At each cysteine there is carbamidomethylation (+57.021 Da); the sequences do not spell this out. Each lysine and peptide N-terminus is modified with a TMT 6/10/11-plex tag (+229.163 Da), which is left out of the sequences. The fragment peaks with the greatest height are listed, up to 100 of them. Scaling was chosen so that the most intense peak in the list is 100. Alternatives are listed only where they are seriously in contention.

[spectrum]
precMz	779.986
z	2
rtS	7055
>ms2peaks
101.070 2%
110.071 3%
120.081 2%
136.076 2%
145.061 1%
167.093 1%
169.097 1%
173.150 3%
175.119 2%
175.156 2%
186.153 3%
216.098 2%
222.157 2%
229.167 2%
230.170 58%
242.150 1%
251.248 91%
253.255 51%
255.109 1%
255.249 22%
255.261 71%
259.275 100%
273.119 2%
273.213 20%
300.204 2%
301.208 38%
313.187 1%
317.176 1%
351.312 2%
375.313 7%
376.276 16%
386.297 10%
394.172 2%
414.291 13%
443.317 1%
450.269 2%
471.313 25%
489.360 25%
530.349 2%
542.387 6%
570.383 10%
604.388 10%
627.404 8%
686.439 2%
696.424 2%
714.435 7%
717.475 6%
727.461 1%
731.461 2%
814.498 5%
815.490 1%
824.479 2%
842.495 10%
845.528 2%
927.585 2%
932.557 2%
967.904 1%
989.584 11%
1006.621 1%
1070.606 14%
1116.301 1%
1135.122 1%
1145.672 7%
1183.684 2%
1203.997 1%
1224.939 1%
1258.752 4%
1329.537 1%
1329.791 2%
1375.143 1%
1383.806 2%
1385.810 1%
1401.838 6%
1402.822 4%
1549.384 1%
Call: AIGVGSQIDLK
Certainty: near certain
Modified residues: only the fixed ones
Elemental formula: C64[13C]8H125N15[15N]2O20
Calculated monoisotopic mass: 1557.9496 Da
Share of listed intensity explained: 44%
Backbone bonds with an ion: 10 of 10
Source protein: VWFA domain-containing protein (MGAL_10B020814, A0A8B6CPW3)
Position in protein: 172-182
Precursor neutral mass: 1557.957 Da
Order not fixed by the main ion series: none
Fragment ions:
- 376.276: y1
- 489.360: y2
- 604.388: y3
- 717.475: y4
- 845.528: y5
- 932.557: y6
- 989.584: y7
- 1145.672: y9
- 1258.752: y10
- 301.208: b1
- 414.291: b2
- 471.313: b3
- 570.383: b4
- 627.404: b5
- 714.435: b6
- 842.495: b7
- 1070.606: b9
- 1183.684: b10
- 696.424: b6-H2O
- 824.479: b7-H2O
- 273.213: a1
- 386.297: a2
- 443.317: a3
- 542.387: a4
- 686.439: a6
- 814.498: a7
- 255.109: internal GSQ-H2O
- 273.119: internal GSQ
- 101.070: Imm-Q
- 230.170: tag ion

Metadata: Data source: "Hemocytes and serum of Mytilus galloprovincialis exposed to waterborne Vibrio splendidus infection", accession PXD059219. Sample species: Mytilus galloprovincialis. Recorded for this sample: run type: fraction series; material: hemocytes; tmt mix: 5 control and 5 Vibrio splendidus infected pools; fraction: high pH fraction 6. Digest: trypsin. Measurements were performed with LTQ Orbitrap Elite as the instrument.